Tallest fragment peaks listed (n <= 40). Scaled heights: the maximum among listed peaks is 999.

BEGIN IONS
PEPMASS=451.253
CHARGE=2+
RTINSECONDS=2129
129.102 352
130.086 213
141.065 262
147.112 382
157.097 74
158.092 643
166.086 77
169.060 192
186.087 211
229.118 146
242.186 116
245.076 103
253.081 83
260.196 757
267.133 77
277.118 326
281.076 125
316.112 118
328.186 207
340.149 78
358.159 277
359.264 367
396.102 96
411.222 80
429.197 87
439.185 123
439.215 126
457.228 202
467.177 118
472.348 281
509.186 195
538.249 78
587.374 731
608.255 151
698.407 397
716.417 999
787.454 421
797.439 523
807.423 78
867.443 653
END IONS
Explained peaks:
129.102	y1-H2O
130.086	y1-NH3
147.112	y1
158.092	a2
169.060	b2-NH3
186.087	b2
229.118	internal DL
242.186	y2-H2O
245.076	internal ED
260.196	y2
316.112	internal AED
328.186	internal DLV
340.149	internal EDL-H2O
358.159	internal EDL
359.264	y3
429.197	internal AEDL
457.228	internal EDLV
472.348	y4
587.374	y5
698.407	y6-H2O
716.417	y6
787.454	y7
Potential peptides:
1) NAEDLVLK 99%
Calculated monoisotopic mass: 900.4916 Da; Intensity explained: 69%; Protein's organism: Staphylococcus aureus

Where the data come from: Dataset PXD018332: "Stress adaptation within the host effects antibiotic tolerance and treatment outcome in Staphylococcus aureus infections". The analysed material came from Staphylococcus aureus. The sample: extract: insoluble protein fraction, trypsin digest. The digesting enzyme was trypsin. Spectrometer: Q Exactive.